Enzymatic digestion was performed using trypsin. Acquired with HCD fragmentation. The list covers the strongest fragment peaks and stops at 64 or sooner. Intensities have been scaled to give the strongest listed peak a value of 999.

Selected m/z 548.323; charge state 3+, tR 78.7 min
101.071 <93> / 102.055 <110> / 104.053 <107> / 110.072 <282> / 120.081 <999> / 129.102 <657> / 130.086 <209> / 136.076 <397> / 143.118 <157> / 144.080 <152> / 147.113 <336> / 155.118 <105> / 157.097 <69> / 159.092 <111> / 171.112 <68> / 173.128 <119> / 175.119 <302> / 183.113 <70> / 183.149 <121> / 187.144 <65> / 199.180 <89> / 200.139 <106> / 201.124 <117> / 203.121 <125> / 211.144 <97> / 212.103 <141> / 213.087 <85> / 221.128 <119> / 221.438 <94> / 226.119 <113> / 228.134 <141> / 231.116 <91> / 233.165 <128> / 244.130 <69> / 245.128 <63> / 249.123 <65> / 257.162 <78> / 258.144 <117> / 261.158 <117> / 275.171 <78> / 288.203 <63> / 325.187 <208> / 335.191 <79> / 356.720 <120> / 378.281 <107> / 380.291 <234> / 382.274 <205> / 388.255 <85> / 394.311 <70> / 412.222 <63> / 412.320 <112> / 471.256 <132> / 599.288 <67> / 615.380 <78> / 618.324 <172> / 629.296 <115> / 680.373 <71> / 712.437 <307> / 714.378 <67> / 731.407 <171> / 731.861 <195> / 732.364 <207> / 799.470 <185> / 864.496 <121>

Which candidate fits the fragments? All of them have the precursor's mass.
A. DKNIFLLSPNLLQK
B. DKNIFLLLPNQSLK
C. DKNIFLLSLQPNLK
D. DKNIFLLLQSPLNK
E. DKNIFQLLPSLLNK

Answer: A

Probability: 99%
Marked peaks:
| m/z | ion |
|---|---|
| 101.07 | Imm-Q |
| 120.08 | Imm-F |
| 129.10 | y1-H2O+ |
| 130.09 | y1-NH3+ |
| 147.11 | y1+ |
| 226.12 | b2-H2O+ |
| 244.13 | b2+ |
| 257.16 | y2-H2O+ |
| 258.14 | y2-NH3+ |
| 275.17 | y2+ |
| 325.19 | internal PNL |
| 356.72 | y6++ |
| 388.26 | y3+ |
| 412.22 | internal LSPN |
| 471.26 | b4+ |
| 615.38 | y5+ |
| 618.32 | b5+ |
| 712.44 | y6+ |
| 714.38 | b6-NH3+ |
| 731.41 | b6+ |
| 799.47 | y7+ |